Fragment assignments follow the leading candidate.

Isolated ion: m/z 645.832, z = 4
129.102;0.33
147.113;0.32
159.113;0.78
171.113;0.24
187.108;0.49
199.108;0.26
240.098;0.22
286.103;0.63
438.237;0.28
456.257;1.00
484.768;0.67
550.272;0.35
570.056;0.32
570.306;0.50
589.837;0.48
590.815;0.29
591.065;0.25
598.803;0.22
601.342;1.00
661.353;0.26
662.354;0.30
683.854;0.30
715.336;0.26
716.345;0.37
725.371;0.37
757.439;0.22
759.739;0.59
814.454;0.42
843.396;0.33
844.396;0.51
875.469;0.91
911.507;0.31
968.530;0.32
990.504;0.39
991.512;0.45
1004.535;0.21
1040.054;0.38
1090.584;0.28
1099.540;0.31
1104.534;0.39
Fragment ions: y(1) (147.113), y(6) (601.342), y(8) (757.439), y(9) (814.454), y(10) (911.507), y(10)^2+ (456.257), y(11) (968.530), y(11)^2+ (484.768), y(13)^2+ (589.837), y(20)^2+ (1004.535), y(21)^2+ (1040.054), y(22)^2+ (1090.584), y(23)^3+ (759.739), y(23)^4+ (570.056), y(1)-18 (129.102), y(2)-17 (187.108), b(3)-18 (286.103), LG internal (171.113), TP internal (199.108), y(23)^4+ isotope (570.306)
Interpretation: DSTPTASESQRLEPLGPGGVSGRPGK (prob. 90%)
Mods: none
Elemental formula: C107H178N34O40
Share of listed intensity explained: 54%
Backbone bonds with an ion: 11 of 25
Species: Mus musculus
Order not shown by the fragments: D1-T3, S7-E13, P14-L15, G19-V20, S21-G25

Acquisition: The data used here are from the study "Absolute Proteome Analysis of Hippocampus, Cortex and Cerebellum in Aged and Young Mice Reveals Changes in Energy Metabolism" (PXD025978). Biological source: Mus musculus. Experimental condition: strain: C57BL/10J; extract: SDS lysate, MED FASP LysC and trypsin digest. Enzyme: trypsin. Fragmentation by HCD; spectra measured on Q Exactive HF.